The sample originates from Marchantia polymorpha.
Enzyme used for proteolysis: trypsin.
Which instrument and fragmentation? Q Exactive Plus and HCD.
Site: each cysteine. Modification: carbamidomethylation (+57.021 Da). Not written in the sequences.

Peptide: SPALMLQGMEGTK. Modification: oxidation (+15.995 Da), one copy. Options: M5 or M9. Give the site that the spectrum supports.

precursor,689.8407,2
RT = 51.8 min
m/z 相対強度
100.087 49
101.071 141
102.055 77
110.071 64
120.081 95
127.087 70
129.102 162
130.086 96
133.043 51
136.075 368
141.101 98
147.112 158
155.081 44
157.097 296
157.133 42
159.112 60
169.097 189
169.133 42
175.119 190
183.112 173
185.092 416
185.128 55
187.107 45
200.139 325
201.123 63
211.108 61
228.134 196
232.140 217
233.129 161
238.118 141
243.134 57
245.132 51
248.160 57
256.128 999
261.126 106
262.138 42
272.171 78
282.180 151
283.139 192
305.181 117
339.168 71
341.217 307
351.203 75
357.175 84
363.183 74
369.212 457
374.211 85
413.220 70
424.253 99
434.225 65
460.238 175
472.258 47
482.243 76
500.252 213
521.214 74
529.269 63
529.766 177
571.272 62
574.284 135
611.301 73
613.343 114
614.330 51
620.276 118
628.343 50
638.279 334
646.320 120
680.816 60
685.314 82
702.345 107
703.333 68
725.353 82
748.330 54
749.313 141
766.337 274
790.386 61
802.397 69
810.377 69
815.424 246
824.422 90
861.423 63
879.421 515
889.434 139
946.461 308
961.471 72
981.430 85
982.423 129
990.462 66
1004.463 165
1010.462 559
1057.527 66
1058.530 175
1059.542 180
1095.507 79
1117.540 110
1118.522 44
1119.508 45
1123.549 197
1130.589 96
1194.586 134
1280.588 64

M9, not M5, is consistent with y6+ at 638.279, y7+ at 766.337 and y8+ at 879.421. The position is M9, as in SPALMLQGM(ox)EGTK.

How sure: 99%
Interpreted peaks: 101.071 -> immonium Q | 102.055 -> immonium E | 129.102 -> y1-H2O+ | 130.086 -> y1-NH3+ | 141.101 -> internal-PA-CO | 147.112 -> y1+ | 157.097 -> a2+ | 157.133 -> internal-AL-CO | 169.097 -> internal-PA | 185.092 -> b2+ | 185.128 -> internal-AL | 228.134 -> a3+ | 238.118 -> b3-H2O+ | 245.132 -> internal-LM | 248.160 -> y2+ | 256.128 -> b3+ | 282.180 -> internal-PAL | 305.181 -> y3+ | 341.217 -> a4+ | 351.203 -> b4-H2O+ | 369.212 -> b4+ | 413.220 -> internal-PALM | 434.225 -> y4+ | 472.258 -> a5+ | 482.243 -> b5-H2O+ | 500.252 -> b5+ | 574.284 -> y6-CH4SO+ | 638.279 -> y6+ | 646.320 -> y12++ | 702.345 -> y7-CH4SO+ | 748.330 -> y7-H2O+ | 749.313 -> y7-NH3+ | 766.337 -> y7+ | 815.424 -> y8-CH4SO+ | 879.421 -> y8+ | 946.461 -> y9-CH4SO+ | 1010.462 -> y9+ | 1059.542 -> y10-CH4SO+ | 1123.549 -> y10+ | 1130.589 -> y11-CH4SO+ | 1194.586 -> y11+